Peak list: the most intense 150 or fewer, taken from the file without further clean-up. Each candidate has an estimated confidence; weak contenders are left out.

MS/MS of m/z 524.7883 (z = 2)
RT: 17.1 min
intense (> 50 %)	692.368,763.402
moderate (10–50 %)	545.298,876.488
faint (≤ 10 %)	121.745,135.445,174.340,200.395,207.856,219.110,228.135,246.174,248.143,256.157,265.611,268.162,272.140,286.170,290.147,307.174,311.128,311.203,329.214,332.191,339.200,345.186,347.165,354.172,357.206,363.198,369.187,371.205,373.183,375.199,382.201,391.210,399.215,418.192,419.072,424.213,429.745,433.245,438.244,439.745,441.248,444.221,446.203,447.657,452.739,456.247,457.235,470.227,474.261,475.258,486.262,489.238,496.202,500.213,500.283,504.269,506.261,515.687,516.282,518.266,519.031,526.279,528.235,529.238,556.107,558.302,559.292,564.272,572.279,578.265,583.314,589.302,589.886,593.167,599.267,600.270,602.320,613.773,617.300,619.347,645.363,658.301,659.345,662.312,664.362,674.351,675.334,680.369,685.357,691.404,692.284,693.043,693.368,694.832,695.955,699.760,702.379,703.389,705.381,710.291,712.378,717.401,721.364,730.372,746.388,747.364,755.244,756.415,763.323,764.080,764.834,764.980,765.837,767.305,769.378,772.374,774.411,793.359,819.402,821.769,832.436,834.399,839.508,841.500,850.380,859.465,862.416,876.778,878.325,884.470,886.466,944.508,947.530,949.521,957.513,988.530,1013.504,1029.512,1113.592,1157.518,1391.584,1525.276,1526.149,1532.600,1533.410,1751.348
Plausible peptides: {"TAIAFAQAGAK": "99%"}
Modifications: none
Elemental formula: C47H77N13O14
Theoretical neutral mass: 1047.5713 Da
Mass error: -8.8 ppm
Share of listed intensity explained: 77%
Backbone bonds with an ion: 7 of 10
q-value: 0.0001
From protein: NAD(P)-binding protein (PDIGIT_LOCUS2719, A0A9W4XR56)
Taxon: Periconia digitata
Observed mass: 1047.562 Da
Fragment assignments:
- 474.261: y(5)
- 545.298: y(6) +A
- 692.368: y(7) +F
- 763.402: y(8) +A
- 382.201: y(8)++
- 876.488: y(9) +I
- 947.530: y(10) +A
- 286.170: b(3) +TAI
- 357.206: b(4) +A
- 504.269: b(5) +F
- 774.411: b(8) +AQA
- 457.235: y(5)-NH3
- 675.334: y(7)-NH3
- 746.388: y(8)-NH3
- 859.465: y(9)-NH3
- 268.162: b(3)-H2O
- 339.200: b(4)-H2O
- 486.262: b(5)-H2O
- 685.357: b(7)-H2O
- 329.214: a(4)
- 516.282: parent-NH3++
- 219.110: int(AF)
- 290.147: int(AFA)
- 693.368: y(7) isotope

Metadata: In terms of species, the sample is from Periconia digitata. Conditions of this sample: strain: Y3 (CNCM I-4278); material: mycelium. Proteins were proteolysed with trypsin. Acquisition was done on timsTOF Pro.